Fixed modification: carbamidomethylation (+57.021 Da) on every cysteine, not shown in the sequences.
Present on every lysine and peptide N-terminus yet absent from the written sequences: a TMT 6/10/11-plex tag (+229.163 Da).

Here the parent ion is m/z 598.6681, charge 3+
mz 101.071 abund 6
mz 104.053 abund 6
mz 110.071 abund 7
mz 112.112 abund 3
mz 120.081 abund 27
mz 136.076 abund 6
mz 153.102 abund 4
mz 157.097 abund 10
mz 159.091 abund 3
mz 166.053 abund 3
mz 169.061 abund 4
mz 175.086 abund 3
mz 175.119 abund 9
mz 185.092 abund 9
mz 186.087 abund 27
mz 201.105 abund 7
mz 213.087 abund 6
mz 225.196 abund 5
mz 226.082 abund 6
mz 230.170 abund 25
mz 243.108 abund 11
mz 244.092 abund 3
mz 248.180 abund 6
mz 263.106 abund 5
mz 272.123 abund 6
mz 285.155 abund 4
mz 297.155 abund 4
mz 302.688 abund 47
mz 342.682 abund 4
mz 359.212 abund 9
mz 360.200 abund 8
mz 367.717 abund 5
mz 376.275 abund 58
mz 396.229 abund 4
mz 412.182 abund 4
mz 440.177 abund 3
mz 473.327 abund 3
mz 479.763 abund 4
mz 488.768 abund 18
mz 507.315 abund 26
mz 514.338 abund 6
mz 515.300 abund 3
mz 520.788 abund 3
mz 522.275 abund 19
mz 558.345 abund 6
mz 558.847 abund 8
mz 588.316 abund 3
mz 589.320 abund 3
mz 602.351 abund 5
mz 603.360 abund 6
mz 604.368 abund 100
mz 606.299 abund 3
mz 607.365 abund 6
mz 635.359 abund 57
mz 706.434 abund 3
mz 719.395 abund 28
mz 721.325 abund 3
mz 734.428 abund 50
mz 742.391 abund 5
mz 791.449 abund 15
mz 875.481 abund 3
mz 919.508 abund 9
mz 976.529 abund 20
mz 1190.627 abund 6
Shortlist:
* EYLVGQGVDPMK [0.99]
Calculated monoisotopic mass: 1792.9799 Da | Error: +1.4 ppm | Intensity explained: 74% | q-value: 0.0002 | Protein: OmpA-like domain-containing protein (DQK91_12675, A0A6P1ZG84) | Protein positions: 296-307 | Protein's organism: Oceanidesulfovibrio marinus | Stretches of unproven order: none
Annotated peaks: 101.071 Imm-Q, 104.053 Imm-M, 136.076 Imm-Y, 157.097 internal VG, 185.092 internal DP-28, 186.087 internal GQ, 213.087 internal DP, 230.170 cleaved tag, 243.108 internal GQG, 272.123 internal GVD, 285.155 internal VGQ, 302.688 y3^2, 359.212 b1, 360.200 y4^2, 376.275 y1, 507.315 y2, 522.275 b2, 604.368 y3, 607.365 a3, 635.359 b3, 706.434 a4, 719.395 y4, 734.428 b4, 791.449 b5, 875.481 y6, 919.508 b6, 976.529 b7, 1190.627 b9

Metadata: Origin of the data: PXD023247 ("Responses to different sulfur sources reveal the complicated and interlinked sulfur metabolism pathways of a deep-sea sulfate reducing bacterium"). Organism(s): Oceanidesulfovibrio marinus. Sample conditions: run type: fraction series; strain: CS1; material: cells. Digestion enzyme: trypsin. The instrument in this experiment was Q Exactive Plus; ions were fragmented by HCD.